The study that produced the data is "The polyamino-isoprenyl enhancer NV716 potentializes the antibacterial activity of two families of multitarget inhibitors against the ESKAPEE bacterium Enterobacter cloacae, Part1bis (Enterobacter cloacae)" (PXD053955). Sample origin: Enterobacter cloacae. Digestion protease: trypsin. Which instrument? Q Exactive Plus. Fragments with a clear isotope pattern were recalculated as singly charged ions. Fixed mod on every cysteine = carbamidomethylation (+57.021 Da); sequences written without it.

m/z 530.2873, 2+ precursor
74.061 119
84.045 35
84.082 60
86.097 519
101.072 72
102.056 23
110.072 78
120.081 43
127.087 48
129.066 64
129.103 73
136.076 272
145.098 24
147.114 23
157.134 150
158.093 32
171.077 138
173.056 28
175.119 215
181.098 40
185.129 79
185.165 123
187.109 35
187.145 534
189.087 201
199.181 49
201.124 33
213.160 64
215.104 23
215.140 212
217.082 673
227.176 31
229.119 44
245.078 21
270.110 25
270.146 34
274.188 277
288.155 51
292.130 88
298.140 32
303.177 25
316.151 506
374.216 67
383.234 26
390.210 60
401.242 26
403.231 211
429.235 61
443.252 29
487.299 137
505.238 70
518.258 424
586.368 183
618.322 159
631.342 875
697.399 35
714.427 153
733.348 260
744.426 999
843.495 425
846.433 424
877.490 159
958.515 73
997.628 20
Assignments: 74.061: a1+ | 84.045: imm. E-H2O | 86.097: imm. L/I | 102.056: imm. E | 158.093: y1-NH3+ | 175.119: y1+ | 185.165: int VL-CO | 187.109: int DV-CO | 189.087: a2+ | 199.181: int LI-CO | 201.124: int ID-CO | 213.160: int VL | 215.104: int DV | 217.082: b2+ | 227.176: int LI | 229.119: int ID | 245.078: int DE | 274.188: y2+ | 288.155: a3+ | 298.140: b3-H2O+ | 316.151: b3+ | 401.242: a4+ | 403.231: y3+ | 429.235: b4+ | 518.258: y4+ | 631.342: y5+ | 744.426: y6+ | 843.495: y7+ | 958.515: y8+
Proposed peptide: TDVLIDEVR
Estimated confidence: 99%
Also possible: none
Mass error: -0.7 ppm; Intensity explained: 61%; Bonds covered: 8 of 8; Observed mass: 1058.560 Da; Residues whose order the peaks leave open: none